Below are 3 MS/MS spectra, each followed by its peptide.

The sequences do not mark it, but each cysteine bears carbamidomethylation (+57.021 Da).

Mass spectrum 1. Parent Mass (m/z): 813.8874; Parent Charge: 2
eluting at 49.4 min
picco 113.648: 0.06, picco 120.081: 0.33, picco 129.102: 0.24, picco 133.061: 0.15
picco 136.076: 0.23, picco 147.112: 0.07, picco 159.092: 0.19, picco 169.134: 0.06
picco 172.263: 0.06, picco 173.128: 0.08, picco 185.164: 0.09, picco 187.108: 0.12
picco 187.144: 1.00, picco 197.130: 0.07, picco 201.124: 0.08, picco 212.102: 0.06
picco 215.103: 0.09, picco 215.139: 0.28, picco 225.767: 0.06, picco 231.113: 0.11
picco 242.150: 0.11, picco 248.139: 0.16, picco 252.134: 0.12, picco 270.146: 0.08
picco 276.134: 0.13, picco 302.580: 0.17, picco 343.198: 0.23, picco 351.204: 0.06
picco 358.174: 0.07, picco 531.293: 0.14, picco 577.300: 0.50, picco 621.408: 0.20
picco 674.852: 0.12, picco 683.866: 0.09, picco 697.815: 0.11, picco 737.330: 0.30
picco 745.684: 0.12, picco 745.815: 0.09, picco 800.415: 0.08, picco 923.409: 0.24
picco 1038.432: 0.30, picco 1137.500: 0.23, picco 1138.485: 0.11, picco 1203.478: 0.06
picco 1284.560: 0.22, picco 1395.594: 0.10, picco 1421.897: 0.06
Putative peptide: TIQFVDWCPT(+27.99)GFK - 0.90
Elemental formula: C76H107N17O21S; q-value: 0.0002; Organism: Toxoplasma gondii
Peaks accounted for:
picco 113.648: 0.06 unknown, picco 120.081: 0.33 imm F, picco 129.102: 0.24 y1-H2O, picco 133.061: 0.15 unknown
picco 136.076: 0.23 unknown, picco 147.112: 0.07 y1, picco 159.092: 0.19 imm W, picco 169.134: 0.06 unknown
picco 172.263: 0.06 unknown, picco 173.128: 0.08 unknown, picco 185.164: 0.09 unknown, picco 187.108: 0.12 internal-VD-CO
picco 187.144: 1.00 a2, picco 197.130: 0.07 b2-H2O, picco 201.124: 0.08 unknown, picco 212.102: 0.06 unknown
picco 215.103: 0.09 internal-VD, picco 215.139: 0.28 b2, picco 225.767: 0.06 unknown, picco 231.113: 0.11 unknown
picco 242.150: 0.11 internal-IQ, picco 248.139: 0.16 internal-QF-CO, picco 252.134: 0.12 unknown, picco 270.146: 0.08 unknown
picco 276.134: 0.13 internal-QF, picco 302.580: 0.17 unknown, picco 343.198: 0.23 b3, picco 351.204: 0.06 y3
picco 358.174: 0.07 unknown, picco 531.293: 0.14 unknown, picco 577.300: 0.50 y5, picco 621.408: 0.20 unknown
picco 674.852: 0.12 unknown, picco 683.866: 0.09 unknown, picco 697.815: 0.11 y11-H2O 2+, picco 737.330: 0.30 y6
picco 745.684: 0.12 unknown, picco 745.815: 0.09 unknown, picco 800.415: 0.08 unknown, picco 923.409: 0.24 y7
picco 1038.432: 0.30 y8, picco 1137.500: 0.23 y9, picco 1138.485: 0.11 unknown, picco 1203.478: 0.06 unknown
picco 1284.560: 0.22 y10, picco 1395.594: 0.10 y11-NH3, picco 1421.897: 0.06 unknown

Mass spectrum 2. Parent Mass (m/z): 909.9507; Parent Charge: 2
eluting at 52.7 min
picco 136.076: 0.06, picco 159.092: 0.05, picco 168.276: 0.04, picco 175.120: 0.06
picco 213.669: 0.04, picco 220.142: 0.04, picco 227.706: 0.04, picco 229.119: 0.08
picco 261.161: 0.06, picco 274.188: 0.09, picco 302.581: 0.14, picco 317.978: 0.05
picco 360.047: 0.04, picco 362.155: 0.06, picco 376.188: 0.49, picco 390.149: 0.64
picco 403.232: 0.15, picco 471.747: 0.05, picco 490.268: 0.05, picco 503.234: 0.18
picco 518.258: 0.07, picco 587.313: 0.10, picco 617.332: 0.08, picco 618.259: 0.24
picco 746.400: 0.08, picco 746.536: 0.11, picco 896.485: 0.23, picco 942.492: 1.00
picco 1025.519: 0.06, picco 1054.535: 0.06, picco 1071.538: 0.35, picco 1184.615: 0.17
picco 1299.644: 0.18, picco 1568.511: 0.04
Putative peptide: CVFLDLEPT(+27.99)VVDEVR - 0.85
Elemental formula: C80H127N19O27S; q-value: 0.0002; Organism: Toxoplasma gondii
Peaks accounted for:
picco 136.076: 0.06 unknown, picco 159.092: 0.05 unknown, picco 168.276: 0.04 unknown, picco 175.120: 0.06 y1
picco 213.669: 0.04 unknown, picco 220.142: 0.04 unknown, picco 227.706: 0.04 unknown, picco 229.119: 0.08 internal-LD
picco 261.161: 0.06 internal-FL, picco 274.188: 0.09 y2, picco 302.581: 0.14 unknown, picco 317.978: 0.05 unknown
picco 360.047: 0.04 unknown, picco 362.155: 0.06 unknown, picco 376.188: 0.49 internal-FLD, picco 390.149: 0.64 unknown
picco 403.232: 0.15 y3, picco 471.747: 0.05 y8 2+, picco 490.268: 0.05 unknown, picco 503.234: 0.18 unknown
picco 518.258: 0.07 y4, picco 587.313: 0.10 unknown, picco 617.332: 0.08 y5, picco 618.259: 0.24 unknown
picco 746.400: 0.08 unknown, picco 746.536: 0.11 unknown, picco 896.485: 0.23 unknown, picco 942.492: 1.00 y8
picco 1025.519: 0.06 unknown, picco 1054.535: 0.06 unknown, picco 1071.538: 0.35 y9, picco 1184.615: 0.17 y10
picco 1299.644: 0.18 y11, picco 1568.511: 0.04 unknown

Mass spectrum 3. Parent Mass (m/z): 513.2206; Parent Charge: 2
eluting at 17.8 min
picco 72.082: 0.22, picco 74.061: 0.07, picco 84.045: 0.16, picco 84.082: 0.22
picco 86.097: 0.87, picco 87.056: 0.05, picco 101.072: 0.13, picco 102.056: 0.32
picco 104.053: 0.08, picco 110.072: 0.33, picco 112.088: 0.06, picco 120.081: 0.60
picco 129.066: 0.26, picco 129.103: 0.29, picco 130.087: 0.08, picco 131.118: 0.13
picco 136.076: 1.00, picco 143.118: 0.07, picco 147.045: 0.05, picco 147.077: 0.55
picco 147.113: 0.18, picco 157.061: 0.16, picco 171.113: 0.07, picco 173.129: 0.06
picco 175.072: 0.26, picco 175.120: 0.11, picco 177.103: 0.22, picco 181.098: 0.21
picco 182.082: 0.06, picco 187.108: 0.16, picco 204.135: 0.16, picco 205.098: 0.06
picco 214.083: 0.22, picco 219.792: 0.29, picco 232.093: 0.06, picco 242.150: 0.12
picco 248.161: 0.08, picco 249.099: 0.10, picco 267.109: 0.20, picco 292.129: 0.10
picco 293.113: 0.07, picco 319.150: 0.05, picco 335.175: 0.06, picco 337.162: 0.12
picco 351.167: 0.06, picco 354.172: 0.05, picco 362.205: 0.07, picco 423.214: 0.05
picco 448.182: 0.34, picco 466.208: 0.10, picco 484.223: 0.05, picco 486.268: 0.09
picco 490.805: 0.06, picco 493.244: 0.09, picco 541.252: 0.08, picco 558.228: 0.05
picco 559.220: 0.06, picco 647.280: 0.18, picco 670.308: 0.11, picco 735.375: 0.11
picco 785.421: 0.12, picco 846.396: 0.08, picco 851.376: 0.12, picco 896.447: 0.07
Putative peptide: SSGFAQHEY - 0.95
Elemental formula: C45H60N12O16; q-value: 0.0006; Organism: Homo sapiens
Peaks accounted for:
picco 72.082: 0.22 unknown, picco 74.061: 0.07 unknown, picco 84.045: 0.16 imm E-H2O, picco 84.082: 0.22 unknown
picco 86.097: 0.87 unknown, picco 87.056: 0.05 unknown, picco 101.072: 0.13 imm Q, picco 102.056: 0.32 imm E
picco 104.053: 0.08 unknown, picco 110.072: 0.33 imm H, picco 112.088: 0.06 unknown, picco 120.081: 0.60 imm F
picco 129.066: 0.26 unknown, picco 129.103: 0.29 unknown, picco 130.087: 0.08 unknown, picco 131.118: 0.13 unknown
picco 136.076: 1.00 imm Y, picco 143.118: 0.07 unknown, picco 147.045: 0.05 unknown, picco 147.077: 0.55 a2
picco 147.113: 0.18 unknown, picco 157.061: 0.16 b2-H2O, picco 171.113: 0.07 unknown, picco 173.129: 0.06 unknown
picco 175.072: 0.26 b2, picco 175.120: 0.11 unknown, picco 177.103: 0.22 unknown, picco 181.098: 0.21 unknown
picco 182.082: 0.06 y1, picco 187.108: 0.16 unknown, picco 204.135: 0.16 unknown, picco 205.098: 0.06 unknown
picco 214.083: 0.22 b3-H2O, picco 219.792: 0.29 unknown, picco 232.093: 0.06 b3, picco 242.150: 0.12 unknown
picco 248.161: 0.08 unknown, picco 249.099: 0.10 unknown, picco 267.109: 0.20 unknown, picco 292.129: 0.10 internal-SGF
picco 293.113: 0.07 y2-H2O, picco 319.150: 0.05 unknown, picco 335.175: 0.06 unknown, picco 337.162: 0.12 internal-AQH
picco 351.167: 0.06 unknown, picco 354.172: 0.05 unknown, picco 362.205: 0.07 unknown, picco 423.214: 0.05 unknown
picco 448.182: 0.34 y3, picco 466.208: 0.10 internal-AQHE, picco 484.223: 0.05 unknown, picco 486.268: 0.09 unknown
picco 490.805: 0.06 unknown, picco 493.244: 0.09 unknown, picco 541.252: 0.08 unknown, picco 558.228: 0.05 y4-H2O
picco 559.220: 0.06 y4-NH3, picco 647.280: 0.18 y5, picco 670.308: 0.11 unknown, picco 735.375: 0.11 unknown
picco 785.421: 0.12 unknown, picco 846.396: 0.08 unknown, picco 851.376: 0.12 y7, picco 896.447: 0.07 unknown

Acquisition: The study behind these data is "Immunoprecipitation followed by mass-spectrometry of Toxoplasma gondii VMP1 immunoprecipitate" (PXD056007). The analysed material came from Toxoplasma gondii RH. Experimental condition: strain: RH TIR1; material: tachyzoites grown in human foreskin fibroblasts; genotype: VMP1 auxin-inducible degron, HA-tagged; treatment: no auxin (IAA); time: 48 h post-infection; extract: anti-HA immunoprecipitate. Enzyme used for proteolysis: trypsin. The mass spectrometer used was Q Exactive HF, with HCD as the fragmentation method.